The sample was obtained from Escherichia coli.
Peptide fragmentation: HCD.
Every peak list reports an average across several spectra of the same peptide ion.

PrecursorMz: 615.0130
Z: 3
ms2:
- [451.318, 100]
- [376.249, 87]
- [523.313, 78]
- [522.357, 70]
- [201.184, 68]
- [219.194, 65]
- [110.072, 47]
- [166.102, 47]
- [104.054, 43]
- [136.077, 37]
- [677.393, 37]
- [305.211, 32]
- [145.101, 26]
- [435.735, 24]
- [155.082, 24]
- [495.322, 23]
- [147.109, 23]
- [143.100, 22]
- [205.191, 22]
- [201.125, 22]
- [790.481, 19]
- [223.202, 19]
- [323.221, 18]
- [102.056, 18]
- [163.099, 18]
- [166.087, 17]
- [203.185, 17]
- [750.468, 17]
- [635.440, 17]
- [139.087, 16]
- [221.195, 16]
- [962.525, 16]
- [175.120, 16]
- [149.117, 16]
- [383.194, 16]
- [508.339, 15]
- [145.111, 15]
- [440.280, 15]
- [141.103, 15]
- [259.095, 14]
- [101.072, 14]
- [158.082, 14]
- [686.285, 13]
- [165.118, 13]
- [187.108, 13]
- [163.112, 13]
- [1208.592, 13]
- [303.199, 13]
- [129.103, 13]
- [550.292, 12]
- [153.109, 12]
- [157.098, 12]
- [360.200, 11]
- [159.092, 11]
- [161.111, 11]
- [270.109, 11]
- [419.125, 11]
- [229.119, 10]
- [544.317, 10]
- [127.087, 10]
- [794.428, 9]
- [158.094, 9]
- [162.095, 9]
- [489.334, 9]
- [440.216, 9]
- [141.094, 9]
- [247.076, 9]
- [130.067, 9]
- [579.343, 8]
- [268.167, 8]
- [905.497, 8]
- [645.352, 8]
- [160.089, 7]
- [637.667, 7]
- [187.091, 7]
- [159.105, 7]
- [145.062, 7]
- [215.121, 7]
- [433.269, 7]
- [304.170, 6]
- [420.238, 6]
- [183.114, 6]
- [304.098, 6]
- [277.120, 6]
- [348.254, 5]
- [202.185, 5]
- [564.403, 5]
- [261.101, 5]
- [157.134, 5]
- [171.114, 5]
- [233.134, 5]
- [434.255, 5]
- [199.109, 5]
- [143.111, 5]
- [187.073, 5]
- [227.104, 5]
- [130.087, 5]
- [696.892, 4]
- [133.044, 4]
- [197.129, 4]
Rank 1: (+304.21)-AFPGLN(+0.98)GMDLAK(+304.21) 0.99
Modifications: an iTRAQ 8-plex tag on the N-terminus, deamidation on N6 and an iTRAQ 8-plex tag on K12
Calculated monoisotopic mass: 1842.0171 Da
Matched intensity: 36%
Order not shown by the fragments: P3-G4
What each peak is: 451.318 y1; 376.249 b1; 523.313 b2; 522.357 y2; 104.054 Imm-M; 677.393 b4; 305.211 intact tag; 495.322 a2; 790.481 b5; 750.468 y4; 635.440 y3; 962.525 b7; 383.194 int PGLN(+0.98); 1208.592 b9; 419.125 int N(+0.98)GMD; 440.216 int PGLN(+0.98)G; 268.167 int PGL; 905.497 b6; 304.098 int N(+0.98)GM; 348.254 a1